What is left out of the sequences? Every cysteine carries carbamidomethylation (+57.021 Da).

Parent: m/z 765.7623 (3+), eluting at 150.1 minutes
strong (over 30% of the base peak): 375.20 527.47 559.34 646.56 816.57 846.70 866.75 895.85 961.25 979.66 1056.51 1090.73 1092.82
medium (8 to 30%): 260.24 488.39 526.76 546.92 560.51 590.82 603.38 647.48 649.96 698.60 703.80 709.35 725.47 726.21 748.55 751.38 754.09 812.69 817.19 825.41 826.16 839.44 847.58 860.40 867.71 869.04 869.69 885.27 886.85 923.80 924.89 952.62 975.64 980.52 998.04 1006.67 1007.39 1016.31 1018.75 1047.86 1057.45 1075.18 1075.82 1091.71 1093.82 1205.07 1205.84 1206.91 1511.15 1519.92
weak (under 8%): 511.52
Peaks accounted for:
ion	m/z
y(2) +LK	260.24
y(3) +D	375.20
y(5) +AL	559.34
y(6) +S	646.56
y(8) +SL	846.70
y(9) +E	975.64
y(10) +D	1090.73
y(16)^2	885.27
y(18)^2 +NE	1006.67
y(19)^2 +V	1056.51
b(5)	527.47
b(8) +PEI	866.75
b(9) +L	979.66
b(10) +L	1092.82
b(10)^2	546.92
b(11) +L	1205.84
b(11)^2	603.38
b(16)^2	869.04
b(18)^2 +AL	961.25
b(19)^2 +D	1018.75
b(20)^2 +L	1075.18
b(14)-17	1519.92
b(15)-18^2	816.57
b(17)-18^2	895.85
y(4) or y(9)^2	488.39
b(13)^2 or a(7)	725.47
y(5)+i	560.51
y(6)+i	647.48
y(8)+i	847.58
b(8)+i	867.71
b(9)+i	980.52
y(10)+i	1091.71
b(10)+i	1093.82
b(11)+i	1206.91
Interpretation: AIVNEPEILLLDESLSALDLK
Conf.: 0.99
Formula: C103H175N23O35 | Precursor mass error: +1.3 ppm | Share of listed intensity explained: 74% | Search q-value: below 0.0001 | From protein: Spermidine/putrescine import ATP-binding protein PotA (potA, Q99V03) | Protein positions: 148-168 | Species: Staphylococcus aureus | Observed mass: 2294.265 Da

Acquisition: The sample under study is from Staphylococcus aureus subsp. aureus str. Newman. The sample: strain: Newman; material: cells; medium: chemically defined medium without methionine; treatment: methionine addition after methionine deprivation; dose: 10 mM methionine; time: 60 min after methionine addition; method: Orbitrap Elite, label-free. Digestion was done with trypsin. The experiment used CID for fragmentation. Fragment masses are of low resolution, good to about 0.5 m/z.